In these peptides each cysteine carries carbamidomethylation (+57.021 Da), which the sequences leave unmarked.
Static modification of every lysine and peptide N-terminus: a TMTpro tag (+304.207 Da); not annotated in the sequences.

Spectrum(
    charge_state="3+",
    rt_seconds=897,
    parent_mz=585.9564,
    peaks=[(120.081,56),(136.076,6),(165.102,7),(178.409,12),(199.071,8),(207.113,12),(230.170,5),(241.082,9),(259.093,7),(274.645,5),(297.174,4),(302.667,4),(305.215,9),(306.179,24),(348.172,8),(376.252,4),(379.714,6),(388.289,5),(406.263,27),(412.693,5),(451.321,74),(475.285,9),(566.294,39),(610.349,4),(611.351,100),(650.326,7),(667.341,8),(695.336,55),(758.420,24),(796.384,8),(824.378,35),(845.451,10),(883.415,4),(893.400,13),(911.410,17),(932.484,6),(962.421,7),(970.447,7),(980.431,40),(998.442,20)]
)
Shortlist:
#1 TCEESSFCK [confident, 99%]
PTMs: only the fixed ones; Chemical formula: C61[13C]14H120N14[15N]4O25S2; Theoretical neutral mass: 1754.8465 Da; Share of listed intensity explained: 84%; From protein: Neutral alpha-glucosidase AB (GANAB, Q14697); Location: 40-48; Organism: Homo sapiens; Order taken from the database: none
Interpreted peaks: y2 = 611.351 | y1 = 451.321 | imm(F) = 120.081 | b3 = 695.336 | b6-H2O = 980.431 | b2 = 566.294 | b4 = 824.378 | b1 = 406.263 | y2^2 = 306.179 | y3 = 758.420 | b6 = 998.442 | b5 = 911.410 | b5-H2O = 893.400 | y4 = 845.451 | intact tag = 305.215 | internal EE-H2O = 241.082 | a4 = 796.384 | a3 = 667.341 | internal EE = 259.093 | a6 = 970.447 | y5 = 932.484 | y3^2 = 379.714 | a5 = 883.415

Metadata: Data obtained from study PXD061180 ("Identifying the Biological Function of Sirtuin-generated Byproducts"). The analysed material came from Homo sapiens. Recorded for this sample: strain: HCT116; material: cell lysate; extract: soluble fraction after 48-58 °C heat gradient; multiplexed treatments: water control, O-acetyl-ADP-ribose, ADP-ribose, nicotinamide, NAD, AMP (1 mM each). Digestion enzyme: trypsin. The mass spectrometer used was Orbitrap Fusion Lumos, with HCD as the fragmentation method.